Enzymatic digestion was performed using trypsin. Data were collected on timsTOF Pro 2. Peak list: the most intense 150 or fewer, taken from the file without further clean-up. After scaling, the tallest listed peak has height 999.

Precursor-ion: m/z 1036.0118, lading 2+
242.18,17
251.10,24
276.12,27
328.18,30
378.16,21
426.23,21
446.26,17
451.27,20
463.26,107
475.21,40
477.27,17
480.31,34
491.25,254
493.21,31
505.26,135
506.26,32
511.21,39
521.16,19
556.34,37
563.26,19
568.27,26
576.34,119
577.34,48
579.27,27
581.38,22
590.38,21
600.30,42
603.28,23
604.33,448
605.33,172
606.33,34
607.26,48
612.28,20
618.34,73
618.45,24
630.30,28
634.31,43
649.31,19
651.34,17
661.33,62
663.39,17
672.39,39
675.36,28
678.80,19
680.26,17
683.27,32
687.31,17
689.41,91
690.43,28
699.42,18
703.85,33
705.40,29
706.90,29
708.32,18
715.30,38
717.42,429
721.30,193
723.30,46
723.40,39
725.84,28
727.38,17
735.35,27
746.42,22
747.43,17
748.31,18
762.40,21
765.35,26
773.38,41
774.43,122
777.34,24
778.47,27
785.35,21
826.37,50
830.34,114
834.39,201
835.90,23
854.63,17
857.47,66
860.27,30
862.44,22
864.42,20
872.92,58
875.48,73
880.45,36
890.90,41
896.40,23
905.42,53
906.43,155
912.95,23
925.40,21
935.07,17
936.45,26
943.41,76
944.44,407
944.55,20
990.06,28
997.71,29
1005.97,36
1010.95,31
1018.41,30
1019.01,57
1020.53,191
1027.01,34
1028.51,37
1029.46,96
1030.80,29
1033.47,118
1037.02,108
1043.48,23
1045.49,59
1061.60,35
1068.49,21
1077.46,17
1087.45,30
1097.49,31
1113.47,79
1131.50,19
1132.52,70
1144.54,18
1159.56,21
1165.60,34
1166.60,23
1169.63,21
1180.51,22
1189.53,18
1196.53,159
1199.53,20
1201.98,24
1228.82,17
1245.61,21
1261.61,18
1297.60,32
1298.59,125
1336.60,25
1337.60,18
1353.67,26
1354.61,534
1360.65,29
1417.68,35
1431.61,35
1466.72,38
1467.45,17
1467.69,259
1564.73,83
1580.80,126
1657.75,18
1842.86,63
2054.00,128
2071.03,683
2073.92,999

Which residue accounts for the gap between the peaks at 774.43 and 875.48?
With a residue mass of 101.05, threonine (T) matches the gap of 101.05.

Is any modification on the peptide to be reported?
No modification to report.

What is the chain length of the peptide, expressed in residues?
18 residues in total.

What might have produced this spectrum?
LVDYILGTYQAIDEDTNK
Reliability: very strong

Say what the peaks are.
a4 = 463.26, b4 = 491.25, int DYIL = 505.26, b5 = 604.33, b5 13C = 605.33, b5 13C2 = 606.33, b6 = 717.42, y6 = 721.30, y13-NH3++ = 725.84, b7 = 774.43, y7 = 834.39, b8-H2O = 857.47, b8 = 875.48, y8 = 905.42, b9-H2O = 1020.53, precursor-H2O++ = 1027.01, y9 = 1033.47, y10 = 1196.53, y12-H2O = 1336.60, y12-H2O 13C = 1337.60, y12 = 1354.61, y13 = 1467.69

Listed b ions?
b4, b5, b6, b7 and b8.

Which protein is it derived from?
Desmoglein-3 (DSG3, P32926), residues 401 to 418.